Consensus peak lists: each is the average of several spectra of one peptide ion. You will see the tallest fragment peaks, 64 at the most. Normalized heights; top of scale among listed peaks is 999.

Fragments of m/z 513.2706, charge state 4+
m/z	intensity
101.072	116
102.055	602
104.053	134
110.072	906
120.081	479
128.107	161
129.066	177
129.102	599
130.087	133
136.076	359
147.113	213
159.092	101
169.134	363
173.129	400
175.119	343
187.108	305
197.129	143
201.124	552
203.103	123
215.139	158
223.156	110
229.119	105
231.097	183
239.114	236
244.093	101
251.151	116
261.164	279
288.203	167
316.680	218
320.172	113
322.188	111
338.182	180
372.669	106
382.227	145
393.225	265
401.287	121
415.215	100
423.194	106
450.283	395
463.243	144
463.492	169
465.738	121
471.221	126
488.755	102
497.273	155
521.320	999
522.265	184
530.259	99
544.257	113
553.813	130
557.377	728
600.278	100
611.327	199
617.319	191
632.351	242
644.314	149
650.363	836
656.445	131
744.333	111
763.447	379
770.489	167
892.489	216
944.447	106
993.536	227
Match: VTHFDKTDITELEAFRK
Probability correct: 99%
Modified residues: none | Monoisotopic mass: 2049.0531 Da | Cleavages seen: 12 of 16 | Source protein: Dihydrolipoyllysine-residue acetyltransferase component of pyruvate dehydrogenase complex (aceF, P06959) | Location: 426-442
Matched peaks:
101.072	116	?
102.055	602	E immonium
104.053	134	?
110.072	906	H immonium
120.081	479	F immonium
128.107	161	?
129.066	177	?
129.102	599	y1-H2O
130.087	133	y1-NH3
136.076	359	?
147.113	213	y1
159.092	101	?
169.134	363	?
173.129	400	a2
175.119	343	?
187.108	305	?
197.129	143	internal IT-H2O
201.124	552	b2
203.103	123	internal TE-CO
215.139	158	internal IT
223.156	110	?
229.119	105	internal DI
231.097	183	internal TE
239.114	236	internal TH
244.093	101	?
251.151	116	?
261.164	279	y4++
288.203	167	?
316.680	218	y5-H2O++
320.172	113	b3-H2O
322.188	111	?
338.182	180	b3
372.669	106	?
382.227	145	y6++
393.225	265	?
401.287	121	?
415.215	100	b7++
423.194	106	?
450.283	395	y3
463.243	144	y15++++
463.492	169	y15++++ iso1
465.738	121	?
471.221	126	?
488.755	102	y8-NH3++
497.273	155	y8++
521.320	999	y4
522.265	184	?
530.259	99	?
544.257	113	?
553.813	130	y9++
557.377	728	?
600.278	100	b5
611.327	199	y10++
617.319	191	y15+++
632.351	242	y5-H2O
644.314	149	b11++
650.363	836	y5
656.445	131	?
744.333	111	?
763.447	379	y6
770.489	167	?
892.489	216	y7
944.447	106	b8
993.536	227	y8

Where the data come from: Sample source (organism): Escherichia coli. Peptides were fragmented with HCD.